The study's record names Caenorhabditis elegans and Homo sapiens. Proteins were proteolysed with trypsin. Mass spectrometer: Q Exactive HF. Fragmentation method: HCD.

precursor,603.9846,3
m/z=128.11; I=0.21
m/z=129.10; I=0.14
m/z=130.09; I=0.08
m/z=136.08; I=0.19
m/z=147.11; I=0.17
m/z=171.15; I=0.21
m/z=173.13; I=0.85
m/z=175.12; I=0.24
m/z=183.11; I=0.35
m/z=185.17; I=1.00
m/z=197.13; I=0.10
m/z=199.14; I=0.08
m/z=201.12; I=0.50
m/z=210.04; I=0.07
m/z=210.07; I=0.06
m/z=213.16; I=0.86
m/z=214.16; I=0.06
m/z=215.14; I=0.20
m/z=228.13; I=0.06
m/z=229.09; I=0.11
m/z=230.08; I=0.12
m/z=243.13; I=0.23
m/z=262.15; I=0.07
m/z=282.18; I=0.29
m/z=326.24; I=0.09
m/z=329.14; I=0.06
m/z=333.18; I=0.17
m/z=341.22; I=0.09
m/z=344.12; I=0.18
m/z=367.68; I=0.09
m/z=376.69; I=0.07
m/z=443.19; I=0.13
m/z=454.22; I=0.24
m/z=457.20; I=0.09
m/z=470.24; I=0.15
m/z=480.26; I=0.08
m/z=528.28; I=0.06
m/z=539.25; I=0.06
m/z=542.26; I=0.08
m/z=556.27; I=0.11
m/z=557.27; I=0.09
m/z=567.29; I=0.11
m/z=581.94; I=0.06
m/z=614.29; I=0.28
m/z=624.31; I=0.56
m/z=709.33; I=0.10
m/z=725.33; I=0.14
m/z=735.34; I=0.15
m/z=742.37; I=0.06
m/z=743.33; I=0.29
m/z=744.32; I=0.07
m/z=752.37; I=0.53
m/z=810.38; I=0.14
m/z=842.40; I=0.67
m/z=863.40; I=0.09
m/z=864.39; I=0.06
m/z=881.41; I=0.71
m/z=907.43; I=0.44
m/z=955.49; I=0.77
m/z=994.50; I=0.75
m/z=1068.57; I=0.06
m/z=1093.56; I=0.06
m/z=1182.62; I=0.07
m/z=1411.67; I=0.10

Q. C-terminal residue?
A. Lysine, K.

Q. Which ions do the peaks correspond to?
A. 147.11 is y1 +K, 333.18 is y3 +GE, 470.24 is y4 +H, 557.27 is y5 +S, 614.29 is y6 +G, 743.33 is y7 +E, 842.40 is y8 +V, 955.49 is y9 +I, 1068.57 is y10 +I, 1182.62 is y11 +N, 1411.67 is y13 +DN, 201.12 is b2 +VT, 742.37 is b7, 129.10 is y1-H2O, 130.09 is y1-NH3, 183.11 is b2-H2O, 282.18 is b3-H2O, 173.13 is a2, 326.24 is internal IIV, 329.14 is internal VDN, 341.22 is internal NII, 344.12 is internal DNN, 443.19 is internal VDNN, 457.20 is internal DNNI

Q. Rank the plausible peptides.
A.
* VTVVDNNIIVEGSHGEK (99%)